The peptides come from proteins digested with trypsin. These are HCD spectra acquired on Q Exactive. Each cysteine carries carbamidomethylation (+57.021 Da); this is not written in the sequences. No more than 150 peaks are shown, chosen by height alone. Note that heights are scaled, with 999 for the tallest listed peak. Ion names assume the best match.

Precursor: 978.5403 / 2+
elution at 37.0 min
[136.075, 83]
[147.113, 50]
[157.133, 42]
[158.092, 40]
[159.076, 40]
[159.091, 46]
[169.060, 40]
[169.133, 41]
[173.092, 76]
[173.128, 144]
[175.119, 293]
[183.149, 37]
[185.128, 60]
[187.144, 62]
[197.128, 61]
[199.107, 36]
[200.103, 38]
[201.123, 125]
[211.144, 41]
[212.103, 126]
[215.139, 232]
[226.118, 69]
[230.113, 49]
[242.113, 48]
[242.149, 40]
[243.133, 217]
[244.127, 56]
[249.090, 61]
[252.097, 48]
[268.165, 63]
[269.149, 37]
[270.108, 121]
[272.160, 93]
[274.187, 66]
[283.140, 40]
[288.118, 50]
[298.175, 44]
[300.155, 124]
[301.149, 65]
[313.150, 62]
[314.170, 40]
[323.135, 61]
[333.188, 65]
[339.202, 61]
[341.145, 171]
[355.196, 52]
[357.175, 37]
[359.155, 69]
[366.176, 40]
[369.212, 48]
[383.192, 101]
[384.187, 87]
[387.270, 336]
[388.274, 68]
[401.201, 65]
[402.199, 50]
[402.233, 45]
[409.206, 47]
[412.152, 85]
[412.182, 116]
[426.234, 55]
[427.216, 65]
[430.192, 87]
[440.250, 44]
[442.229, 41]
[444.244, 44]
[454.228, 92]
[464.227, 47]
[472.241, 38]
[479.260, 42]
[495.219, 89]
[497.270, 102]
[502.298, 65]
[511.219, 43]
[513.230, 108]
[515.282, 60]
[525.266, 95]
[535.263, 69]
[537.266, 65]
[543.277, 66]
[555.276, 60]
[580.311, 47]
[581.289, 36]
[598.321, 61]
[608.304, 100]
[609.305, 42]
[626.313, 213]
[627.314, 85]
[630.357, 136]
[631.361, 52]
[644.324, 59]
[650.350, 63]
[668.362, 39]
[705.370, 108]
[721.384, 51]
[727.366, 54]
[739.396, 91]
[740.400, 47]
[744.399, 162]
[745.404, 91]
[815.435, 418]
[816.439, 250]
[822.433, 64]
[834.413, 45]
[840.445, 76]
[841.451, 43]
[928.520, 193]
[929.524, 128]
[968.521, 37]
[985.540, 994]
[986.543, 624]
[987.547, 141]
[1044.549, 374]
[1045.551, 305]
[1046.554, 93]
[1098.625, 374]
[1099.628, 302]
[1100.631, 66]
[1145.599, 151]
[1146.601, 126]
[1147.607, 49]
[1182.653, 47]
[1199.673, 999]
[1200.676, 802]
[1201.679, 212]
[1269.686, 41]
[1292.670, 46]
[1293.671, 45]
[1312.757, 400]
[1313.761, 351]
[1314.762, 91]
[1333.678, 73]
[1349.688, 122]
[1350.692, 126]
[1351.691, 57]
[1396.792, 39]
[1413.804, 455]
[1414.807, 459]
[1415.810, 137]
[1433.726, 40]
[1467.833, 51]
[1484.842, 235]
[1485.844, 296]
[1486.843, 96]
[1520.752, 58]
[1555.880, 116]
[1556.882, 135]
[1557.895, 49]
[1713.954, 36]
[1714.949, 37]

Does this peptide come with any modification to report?
No.

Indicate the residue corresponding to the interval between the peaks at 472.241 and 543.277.
Between the peaks lies a gap of 71.036, matching alanine (A), for which the residue mass is 71.037.

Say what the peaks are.
* 175.119 = y1
* 274.187 = y2
* 387.270 = y3
* 502.298 = y4
* 630.357 = y6
* 744.399 = y7
* 815.435 = y8
* 928.520 = y9
* 985.540 = y10
* 1098.625 = y11
* 1199.673 = y12
* 1312.757 = y13
* 1413.804 = y14
* 1484.842 = y15
* 1555.880 = y16
* 1713.954 = y18
* 243.133 = b2
* 300.155 = b3
* 401.201 = b4
* 472.241 = b5
* 543.277 = b6
* 644.324 = b7
* 158.092 = y1-NH3
* 727.366 = y7-NH3
* 968.521 = y10-NH3
* 1182.653 = y12-NH3
* 383.192 = b4-H2O
* 454.228 = b5-H2O
* 525.266 = b6-H2O
* 626.313 = b7-H2O
* 739.396 = b8-H2O
* 840.445 = b9-H2O
* 215.139 = a2
* 272.160 = a3
* 444.244 = a5
* 515.282 = a6
* 157.133 = int IA-CO
* 159.076 = int GT
* 173.092 = int TA
* 185.128 = int IA
* 212.103 = int GTA-H2O
* 226.118 = int TAA-H2O
* 230.113 = int GTA
* 242.149 = int GIA
* 244.127 = int TAA
* 270.108 = int EGT-H2O
* 288.118 = int EGT
* 301.149 = int GTAA
* 357.175 = int GADI
* 359.155 = int EGTA
* 388.274 = y3 iso1
* 627.314 = b7-H2O iso1
* 631.361 = y6 iso1
* 740.400 = b8-H2O iso1
* 745.404 = y7 iso1
* 816.439 = y8 iso1
* 841.451 = b9-H2O iso1
* 929.524 = y9 iso1
* 986.543 = y10 iso1
* 987.547 = y10 iso2
* 1099.628 = y11 iso1
* 1100.631 = y11 iso2
* 1200.676 = y12 iso1
* 1201.679 = y12 iso2
* 1313.761 = y13 iso1
* 1314.762 = y13 iso2
* 1414.807 = y14 iso1
* 1415.810 = y14 iso2
* 1485.844 = y15 iso1
* 1486.843 = y15 iso2
* 1556.882 = y16 iso1
* 1557.895 = y16 iso2
* 1714.949 = y18 iso1

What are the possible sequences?
LEGTAATITLGIANGADIVR
Confidence: 0.99
Competing matches: none

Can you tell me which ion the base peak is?
The ion y12 accounts for m/z 1199.673: the last 12 residues (TLGIANGADIVR), charge 1+.

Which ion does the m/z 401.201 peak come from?
The signal at m/z 401.201 corresponds to b4, namely the first 4 residues (LEGT), charge 1+.